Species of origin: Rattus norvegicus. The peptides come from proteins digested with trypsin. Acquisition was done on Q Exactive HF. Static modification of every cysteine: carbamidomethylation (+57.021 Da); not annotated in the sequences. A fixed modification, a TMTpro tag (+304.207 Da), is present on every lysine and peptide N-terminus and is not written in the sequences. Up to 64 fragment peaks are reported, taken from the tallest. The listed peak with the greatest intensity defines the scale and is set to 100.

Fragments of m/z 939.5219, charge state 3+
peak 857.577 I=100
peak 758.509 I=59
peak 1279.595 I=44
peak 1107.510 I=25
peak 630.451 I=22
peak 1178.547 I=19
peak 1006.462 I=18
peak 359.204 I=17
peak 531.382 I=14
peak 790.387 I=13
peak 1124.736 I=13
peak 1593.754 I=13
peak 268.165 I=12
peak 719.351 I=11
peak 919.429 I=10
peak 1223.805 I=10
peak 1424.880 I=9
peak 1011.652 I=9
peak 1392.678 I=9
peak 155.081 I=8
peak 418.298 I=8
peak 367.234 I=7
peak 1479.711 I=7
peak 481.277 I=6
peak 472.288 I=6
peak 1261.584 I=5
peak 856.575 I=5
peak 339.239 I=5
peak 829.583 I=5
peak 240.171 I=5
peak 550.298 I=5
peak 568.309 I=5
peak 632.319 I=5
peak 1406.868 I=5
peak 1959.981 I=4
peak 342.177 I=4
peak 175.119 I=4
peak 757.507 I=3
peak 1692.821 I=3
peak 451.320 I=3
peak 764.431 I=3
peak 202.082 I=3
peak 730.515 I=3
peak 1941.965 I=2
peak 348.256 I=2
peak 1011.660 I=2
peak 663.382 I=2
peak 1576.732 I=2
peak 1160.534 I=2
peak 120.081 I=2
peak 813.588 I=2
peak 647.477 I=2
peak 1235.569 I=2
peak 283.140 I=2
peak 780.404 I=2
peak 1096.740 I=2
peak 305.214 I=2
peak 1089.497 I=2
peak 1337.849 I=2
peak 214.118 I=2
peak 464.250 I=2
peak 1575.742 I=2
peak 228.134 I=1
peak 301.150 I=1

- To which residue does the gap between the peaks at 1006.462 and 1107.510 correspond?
  The gap comes to 101.048. The residue that fits is threonine (T), residue mass 101.048.

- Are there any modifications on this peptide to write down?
  The answer is no.

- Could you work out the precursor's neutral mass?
  In daltons, 2815.544, from (m/z − 1.00728) × 3.

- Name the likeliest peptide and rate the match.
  {"LLVQVPGLVNSITATSEASCLPSR": "near certain"}

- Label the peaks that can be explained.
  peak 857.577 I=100 [b5]
peak 758.509 I=59 [b4]
peak 1279.595 I=44 [y12]
peak 1107.510 I=25 [y10]
peak 630.451 I=22 [b3]
peak 1178.547 I=19 [y11]
peak 1006.462 I=18 [y9]
peak 359.204 I=17 [y3]
peak 531.382 I=14 [b2]
peak 790.387 I=13 [y7]
peak 1124.736 I=13 [b8]
peak 1593.754 I=13 [y15]
peak 268.165 I=12 [int. PGL]
peak 719.351 I=11 [y6]
peak 919.429 I=10 [y8]
peak 1223.805 I=10 [b9]
peak 1424.880 I=9 [b11]
peak 1011.652 I=9 [b7]
peak 1392.678 I=9 [y13]
peak 155.081 I=8 [int. PG]
peak 418.298 I=8 [b1]
peak 367.234 I=7 [int. VPGL]
peak 1479.711 I=7 [y14]
peak 481.277 I=6 [int. PGLVN]
peak 472.288 I=6 [y4]
peak 1261.584 I=5 [y12-H2O]
peak 856.575 I=5 [unassigned]
peak 339.239 I=5 [unassigned]
peak 829.583 I=5 [a5]
peak 240.171 I=5 [unassigned]
peak 550.298 I=5 [unassigned]
peak 568.309 I=5 [int. PGLVNS]
peak 632.319 I=5 [y5]
peak 1406.868 I=5 [b11-H2O]
peak 1959.981 I=4 [y19]
peak 342.177 I=4 [y3-NH3]
peak 175.119 I=4 [y1]
peak 757.507 I=3 [unassigned]
peak 1692.821 I=3 [y16]
peak 451.320 I=3 [unassigned]
peak 764.431 I=3 [unassigned]
peak 202.082 I=3 [int. NS]
peak 730.515 I=3 [a4]
peak 1941.965 I=2 [y19-H2O]
peak 348.256 I=2 [unassigned]
peak 1011.660 I=2 [unassigned]
peak 663.382 I=2 [unassigned]
peak 1576.732 I=2 [y15-NH3]
peak 1160.534 I=2 [y11-H2O]
peak 120.081 I=2 [unassigned]
peak 813.588 I=2 [unassigned]
peak 647.477 I=2 [unassigned]
peak 1235.569 I=2 [unassigned]
peak 283.140 I=2 [int. VNS-H2O]
peak 780.404 I=2 [unassigned]
peak 1096.740 I=2 [a8]
peak 305.214 I=2 [tag ion]
peak 1089.497 I=2 [y10-H2O]
peak 1337.849 I=2 [b10]
peak 214.118 I=2 [int. VN]
peak 464.250 I=2 [unassigned]
peak 1575.742 I=2 [y15-H2O]
peak 228.134 I=1 [y4-NH3(2+)]
peak 301.150 I=1 [int. VNS]

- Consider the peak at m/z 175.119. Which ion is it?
  m/z 175.119 is due to y1, that is, the last residue (R), charge 1+.

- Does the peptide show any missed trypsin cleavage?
  No.

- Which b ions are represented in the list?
  b1, b2, b3, b4, b5, b7, b8, b9, b10 and b11.

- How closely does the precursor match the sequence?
  m/z calculated: 939.5219. Resulting error: 0.0 ppm.